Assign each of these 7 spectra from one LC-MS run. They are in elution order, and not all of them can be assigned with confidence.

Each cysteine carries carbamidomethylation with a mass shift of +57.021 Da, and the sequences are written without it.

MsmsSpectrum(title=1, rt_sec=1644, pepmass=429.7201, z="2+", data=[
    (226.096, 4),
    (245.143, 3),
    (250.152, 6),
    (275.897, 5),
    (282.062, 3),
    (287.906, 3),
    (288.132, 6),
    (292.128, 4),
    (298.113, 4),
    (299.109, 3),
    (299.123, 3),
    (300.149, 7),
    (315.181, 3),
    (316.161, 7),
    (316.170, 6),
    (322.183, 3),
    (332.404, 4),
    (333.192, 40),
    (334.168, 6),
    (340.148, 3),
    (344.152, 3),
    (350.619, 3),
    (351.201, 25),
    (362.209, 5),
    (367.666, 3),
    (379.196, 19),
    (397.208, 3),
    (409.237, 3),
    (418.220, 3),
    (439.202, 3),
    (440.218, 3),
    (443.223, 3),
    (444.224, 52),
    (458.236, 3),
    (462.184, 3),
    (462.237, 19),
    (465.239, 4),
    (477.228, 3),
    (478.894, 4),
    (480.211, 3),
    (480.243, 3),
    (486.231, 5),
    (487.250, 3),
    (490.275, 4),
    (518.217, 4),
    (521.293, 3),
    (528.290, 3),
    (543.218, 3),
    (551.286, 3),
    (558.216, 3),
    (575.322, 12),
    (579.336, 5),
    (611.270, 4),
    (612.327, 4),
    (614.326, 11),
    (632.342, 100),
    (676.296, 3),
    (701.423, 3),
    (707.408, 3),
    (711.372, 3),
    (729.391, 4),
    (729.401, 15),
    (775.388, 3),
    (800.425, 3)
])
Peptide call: EPGLEWK - 0.99
Identified fragments: 333.192 [y2], 462.237 [y3], 575.322 [y4], 632.342 [y5], 729.391 [y6], 397.208 [b4], 315.181 [y2-H2O], 316.161 [y2-NH3], 444.224 [y3-H2O], 614.326 [y5-H2O], 711.372 [y6-H2O], 379.196 [b4-H2O]

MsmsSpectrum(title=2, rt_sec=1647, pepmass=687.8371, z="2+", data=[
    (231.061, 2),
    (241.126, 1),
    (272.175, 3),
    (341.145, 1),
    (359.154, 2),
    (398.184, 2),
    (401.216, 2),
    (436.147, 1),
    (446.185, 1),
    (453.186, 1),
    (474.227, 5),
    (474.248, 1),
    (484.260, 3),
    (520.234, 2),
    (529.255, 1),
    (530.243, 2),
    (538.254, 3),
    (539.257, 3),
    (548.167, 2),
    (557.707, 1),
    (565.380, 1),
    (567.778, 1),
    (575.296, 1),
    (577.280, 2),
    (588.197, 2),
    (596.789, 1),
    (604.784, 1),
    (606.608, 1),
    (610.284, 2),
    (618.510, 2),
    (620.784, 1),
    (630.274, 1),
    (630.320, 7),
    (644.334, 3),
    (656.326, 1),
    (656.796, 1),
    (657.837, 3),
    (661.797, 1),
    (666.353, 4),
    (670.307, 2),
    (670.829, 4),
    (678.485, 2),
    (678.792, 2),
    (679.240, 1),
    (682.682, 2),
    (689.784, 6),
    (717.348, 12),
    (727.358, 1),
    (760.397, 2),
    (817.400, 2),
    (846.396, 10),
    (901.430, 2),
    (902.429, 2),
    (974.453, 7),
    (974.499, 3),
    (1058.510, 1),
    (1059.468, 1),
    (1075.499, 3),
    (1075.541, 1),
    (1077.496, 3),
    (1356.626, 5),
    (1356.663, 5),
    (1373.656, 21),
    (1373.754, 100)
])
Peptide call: WLTQESGVPDSR - 0.99
Identified fragments: 474.227 [y4], 630.320 [y6], 717.348 [y7], 846.396 [y8], 974.453 [y9], 1075.499 [y10], 538.254 [y10^2+], 401.216 [b3], 901.430 [b8], 529.255 [y10-H2O^2+], 272.175 [a2]

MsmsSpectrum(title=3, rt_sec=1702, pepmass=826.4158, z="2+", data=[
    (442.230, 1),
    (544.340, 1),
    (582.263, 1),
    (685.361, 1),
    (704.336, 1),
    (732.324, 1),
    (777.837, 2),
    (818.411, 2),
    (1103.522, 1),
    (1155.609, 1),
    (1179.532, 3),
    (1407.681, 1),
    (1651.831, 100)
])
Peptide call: EREGYGETSVANLVK - 0.60
Identified fragments: 544.340 [y5], 1179.532 [b11], 1651.831 [p]

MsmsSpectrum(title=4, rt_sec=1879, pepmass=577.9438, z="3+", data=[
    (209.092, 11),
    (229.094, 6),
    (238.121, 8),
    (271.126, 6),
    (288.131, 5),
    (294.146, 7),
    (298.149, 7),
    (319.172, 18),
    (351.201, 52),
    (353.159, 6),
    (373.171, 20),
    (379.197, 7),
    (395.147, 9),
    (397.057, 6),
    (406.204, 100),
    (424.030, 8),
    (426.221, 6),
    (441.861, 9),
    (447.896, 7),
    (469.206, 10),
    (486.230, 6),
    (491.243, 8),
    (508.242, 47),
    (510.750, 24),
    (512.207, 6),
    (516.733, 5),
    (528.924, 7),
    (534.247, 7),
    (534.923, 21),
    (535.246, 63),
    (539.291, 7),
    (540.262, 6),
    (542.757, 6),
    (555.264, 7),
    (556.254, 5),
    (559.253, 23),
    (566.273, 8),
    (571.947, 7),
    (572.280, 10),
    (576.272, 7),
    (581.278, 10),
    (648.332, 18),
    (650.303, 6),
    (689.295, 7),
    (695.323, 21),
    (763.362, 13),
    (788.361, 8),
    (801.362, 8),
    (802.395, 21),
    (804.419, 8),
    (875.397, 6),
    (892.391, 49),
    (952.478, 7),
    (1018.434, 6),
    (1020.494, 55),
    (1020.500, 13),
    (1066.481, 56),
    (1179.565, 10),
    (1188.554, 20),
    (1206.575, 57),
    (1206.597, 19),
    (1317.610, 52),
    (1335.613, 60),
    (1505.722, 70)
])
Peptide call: EPGLEWKEDLESGSR - 0.99
Identified fragments: 319.172 [y3], 406.204 [y4], 535.246 [y5], 648.332 [y6], 763.362 [y7], 892.391 [y8], 1020.494 [y9], 510.750 [y9^2+], 1206.575 [y10], 1335.613 [y11], 1505.722 [y13], 542.757 [b9^2+], 373.171 [y7-H2O^2+], 1188.554 [y10-H2O], 1317.610 [y11-H2O], 209.092 [b2-H2O], 379.197 [b4-H2O], 508.242 [b5-H2O], 1066.481 [b9-H2O], 1179.565 [b10-H2O], 571.947 [p-H2O^3+], 559.253 [internal WKED], 572.280 [p-H2O^3+ M+1]

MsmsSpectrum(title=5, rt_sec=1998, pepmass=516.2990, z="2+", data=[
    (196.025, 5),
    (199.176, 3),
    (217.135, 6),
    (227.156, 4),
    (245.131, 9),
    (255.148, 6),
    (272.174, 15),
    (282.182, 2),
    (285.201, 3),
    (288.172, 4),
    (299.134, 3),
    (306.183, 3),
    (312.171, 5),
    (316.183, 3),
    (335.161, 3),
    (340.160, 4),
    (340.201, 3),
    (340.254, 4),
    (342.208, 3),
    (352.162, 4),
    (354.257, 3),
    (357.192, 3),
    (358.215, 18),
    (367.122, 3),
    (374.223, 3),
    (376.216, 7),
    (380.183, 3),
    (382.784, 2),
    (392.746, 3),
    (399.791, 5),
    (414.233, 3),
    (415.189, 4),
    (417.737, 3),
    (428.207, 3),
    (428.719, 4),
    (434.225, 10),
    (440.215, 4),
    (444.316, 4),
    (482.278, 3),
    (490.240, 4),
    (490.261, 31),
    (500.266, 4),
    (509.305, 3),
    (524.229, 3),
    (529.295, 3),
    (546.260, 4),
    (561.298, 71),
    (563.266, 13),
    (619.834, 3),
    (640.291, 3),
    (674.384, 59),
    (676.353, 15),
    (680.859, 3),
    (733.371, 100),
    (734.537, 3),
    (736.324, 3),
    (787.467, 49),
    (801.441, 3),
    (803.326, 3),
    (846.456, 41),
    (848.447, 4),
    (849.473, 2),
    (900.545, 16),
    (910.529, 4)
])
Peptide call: MLLLAGGASAK - 0.99
Identified fragments: 376.216 [y4], 490.261 [y6], 561.298 [y7], 674.384 [y8], 787.467 [y9], 900.545 [y10], 245.131 [b2], 358.215 [b3], 340.201 [b3-H2O], 217.135 [a2]
Probably mixed in: WLGLESEAK, 2+, precursor 516.77. Ions: 357.192 [b3], 434.225 [y4], 563.266 [y5], 676.353 [y6], 733.371 [y7], 846.456 [y8]

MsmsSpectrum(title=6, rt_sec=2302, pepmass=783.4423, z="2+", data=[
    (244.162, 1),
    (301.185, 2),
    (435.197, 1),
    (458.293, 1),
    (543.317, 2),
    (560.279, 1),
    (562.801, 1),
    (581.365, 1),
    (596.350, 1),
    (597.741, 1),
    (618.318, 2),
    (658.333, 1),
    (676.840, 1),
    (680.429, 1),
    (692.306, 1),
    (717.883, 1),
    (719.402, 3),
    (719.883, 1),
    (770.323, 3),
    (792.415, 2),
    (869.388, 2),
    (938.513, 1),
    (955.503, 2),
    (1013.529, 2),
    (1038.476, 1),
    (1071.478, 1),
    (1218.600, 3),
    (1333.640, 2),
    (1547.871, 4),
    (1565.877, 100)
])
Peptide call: KPLEIVEVDLEGPK - 0.90
Identified fragments: 244.162 [y2], 301.185 [y3], 543.317 [y5], 658.333 [y6], 719.402 [y13^2+], 581.365 [b5], 680.429 [b6], 1565.877 [p]

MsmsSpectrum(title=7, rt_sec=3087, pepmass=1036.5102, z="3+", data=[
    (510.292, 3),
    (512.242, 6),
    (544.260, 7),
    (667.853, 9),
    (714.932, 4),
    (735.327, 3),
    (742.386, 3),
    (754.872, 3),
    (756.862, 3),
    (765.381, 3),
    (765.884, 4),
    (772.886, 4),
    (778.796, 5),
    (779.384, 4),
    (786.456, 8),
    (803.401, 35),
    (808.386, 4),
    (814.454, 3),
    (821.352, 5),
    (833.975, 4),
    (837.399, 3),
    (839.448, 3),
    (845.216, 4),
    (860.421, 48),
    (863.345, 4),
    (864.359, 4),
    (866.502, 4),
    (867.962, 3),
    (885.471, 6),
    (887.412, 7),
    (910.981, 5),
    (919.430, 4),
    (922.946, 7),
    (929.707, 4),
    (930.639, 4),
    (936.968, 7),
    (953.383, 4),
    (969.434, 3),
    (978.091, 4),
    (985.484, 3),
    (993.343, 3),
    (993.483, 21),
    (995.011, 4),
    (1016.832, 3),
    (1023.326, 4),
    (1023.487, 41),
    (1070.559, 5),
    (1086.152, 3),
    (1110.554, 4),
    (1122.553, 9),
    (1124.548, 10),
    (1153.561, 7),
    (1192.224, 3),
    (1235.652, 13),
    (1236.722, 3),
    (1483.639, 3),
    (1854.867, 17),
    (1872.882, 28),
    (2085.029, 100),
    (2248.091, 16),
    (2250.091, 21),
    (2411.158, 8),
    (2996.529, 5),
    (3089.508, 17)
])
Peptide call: GSALTGGLDLNGDGDTLDTVLVYGPNTTNTR - 0.60
Identified fragments: 803.401 [y7], 860.421 [y8], 1023.487 [y9], 512.242 [y9^2+], 1122.553 [y10], 1235.652 [y11], 667.853 [y12^2+], 885.471 [b10], 1872.882 [b20], 2085.029 [b22], 2248.091 [b23], 1153.561 [b13-H2O], 1854.867 [b20-H2O]

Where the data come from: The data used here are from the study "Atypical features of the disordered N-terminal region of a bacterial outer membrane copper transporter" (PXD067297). The sample under study is from Caulobacter vibrioides NA1000. Cleavage enzyme: trypsin. The peptides were measured on timsTOF Pro.